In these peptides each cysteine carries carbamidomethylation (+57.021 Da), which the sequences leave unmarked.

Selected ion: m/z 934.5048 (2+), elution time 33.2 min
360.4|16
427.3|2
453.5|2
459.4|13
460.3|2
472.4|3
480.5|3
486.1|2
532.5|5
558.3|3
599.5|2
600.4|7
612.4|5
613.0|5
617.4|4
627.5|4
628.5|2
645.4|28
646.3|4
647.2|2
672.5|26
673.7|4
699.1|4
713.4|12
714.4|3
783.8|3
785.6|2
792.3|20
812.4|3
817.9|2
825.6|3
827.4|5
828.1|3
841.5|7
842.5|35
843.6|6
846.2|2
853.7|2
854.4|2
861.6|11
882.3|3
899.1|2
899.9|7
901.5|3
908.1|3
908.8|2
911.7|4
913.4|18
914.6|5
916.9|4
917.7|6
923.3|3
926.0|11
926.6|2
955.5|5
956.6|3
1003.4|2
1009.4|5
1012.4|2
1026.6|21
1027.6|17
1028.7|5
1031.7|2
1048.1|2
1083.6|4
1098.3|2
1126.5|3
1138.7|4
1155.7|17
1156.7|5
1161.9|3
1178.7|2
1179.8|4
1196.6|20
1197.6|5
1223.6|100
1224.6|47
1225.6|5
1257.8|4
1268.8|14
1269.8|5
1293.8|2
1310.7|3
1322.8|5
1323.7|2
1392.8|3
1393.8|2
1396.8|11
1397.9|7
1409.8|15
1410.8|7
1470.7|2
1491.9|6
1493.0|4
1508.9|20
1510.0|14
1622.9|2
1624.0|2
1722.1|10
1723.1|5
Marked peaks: [(360.4, "y3"), (459.4, "y4"), (460.3, "y4 isotope"), (472.4, "b4"), (558.3, "y5"), (600.4, "b5"), (672.5, "y6"), (673.7, "y6 isotope"), (713.4, "b6"), (714.4, "b6 isotope"), (785.6, "y7"), (792.3, "y14 2+"), (825.6, "y8-NH3"), (841.5, "b7"), (842.5, "y8"), (843.6, "y8 isotope"), (913.4, "y9"), (914.6, "y9 isotope"), (955.5, "b8"), (956.6, "b8 isotope"), (1026.6, "b9"), (1027.6, "y10"), (1028.7, "y10 isotope"), (1083.6, "b10"), (1138.7, "y11-NH3"), (1155.7, "y11"), (1156.7, "y11 isotope"), (1178.7, "b11-H2O"), (1196.6, "b11"), (1197.6, "b11 isotope"), (1268.8, "y12"), (1269.8, "y12 isotope"), (1310.7, "b12"), (1392.8, "b13-NH3"), (1393.8, "b13-NH3 isotope"), (1396.8, "y13"), (1397.9, "y13 isotope"), (1409.8, "b13"), (1410.8, "b13 isotope"), (1491.9, "b14-NH3"), (1493.0, "b14-NH3 isotope"), (1508.9, "b14"), (1510.0, "b14 isotope"), (1622.9, "b15"), (1624.0, "b15 isotope"), (1722.1, "b16"), (1723.1, "b16 isotope")]
Leading candidate: DVAWQIQNAGINVVNVK (prob. 99%)
PTMs: none | Chemical formula: C83H134N24O25 | Theoretical neutral mass: 1866.9952 Da | Precursor error: -0.1 ppm | Share of listed intensity explained: 54% | Protein's organism: Eubacterium limosum | Measured neutral mass: 1866.995 Da | Residues the ladder does not order: D1-A3

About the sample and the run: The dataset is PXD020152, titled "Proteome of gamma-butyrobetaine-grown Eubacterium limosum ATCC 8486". The specimen is from Eubacterium limosum. Experimental condition: strain: ATCC 8486; genome: CP019962.1; material: cells; treatment: gamma-butyrobetaine as growth substrate; dose: 50 mM; medium: defined anaerobic low salt medium. Proteins were cut into peptides with trypsin. Analysis was carried out on Orbitrap Fusion. Fragment tolerance: 0.5 m/z.